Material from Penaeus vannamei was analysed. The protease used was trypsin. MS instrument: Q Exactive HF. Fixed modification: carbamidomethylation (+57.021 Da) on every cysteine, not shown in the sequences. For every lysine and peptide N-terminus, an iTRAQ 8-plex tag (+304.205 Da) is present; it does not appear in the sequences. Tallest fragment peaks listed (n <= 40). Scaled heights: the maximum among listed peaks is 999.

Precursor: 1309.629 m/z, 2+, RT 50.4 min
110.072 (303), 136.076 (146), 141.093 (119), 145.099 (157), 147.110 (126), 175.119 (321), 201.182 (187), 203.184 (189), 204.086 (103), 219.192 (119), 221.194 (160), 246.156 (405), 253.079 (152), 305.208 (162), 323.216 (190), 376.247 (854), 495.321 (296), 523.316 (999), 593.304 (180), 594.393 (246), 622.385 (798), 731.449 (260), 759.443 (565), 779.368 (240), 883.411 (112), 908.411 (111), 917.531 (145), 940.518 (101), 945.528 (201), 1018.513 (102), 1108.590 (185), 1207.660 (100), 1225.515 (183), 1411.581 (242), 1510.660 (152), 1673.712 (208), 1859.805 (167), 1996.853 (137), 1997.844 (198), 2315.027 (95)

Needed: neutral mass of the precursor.
2617.243 Da, the result of (m/z minus 1.00728) times 2.

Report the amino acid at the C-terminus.
Arginine, written R.

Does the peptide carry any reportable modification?
No, none to report.

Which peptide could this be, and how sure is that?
{"AFVHWYVGEGMEEGEFAEAR": "fairly confident, 90%"}

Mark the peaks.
{"b2": 523.316, "b1": 376.247, "b3": 622.385, "b4": 759.443, "y2": 246.156, "y1": 175.119, "immonium H": 110.072, "a2": 495.321, "a4": 731.449, "a3": 594.393, "y13": 1411.581, "y7": 779.368, "y15": 1673.712, "b5": 945.528, "y17 isotope": 1997.844, "b6": 1108.590, "y11": 1225.515, "y5": 593.304, "y16": 1859.805, "y14": 1510.660, "immonium Y": 136.076, "a5": 917.531, "y17": 1996.853, "y8": 908.411, "b7": 1207.660}

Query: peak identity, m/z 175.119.
Assignment for m/z 175.119: y1, i.e. the last residue (R), charge 1+.

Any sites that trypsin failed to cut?
No.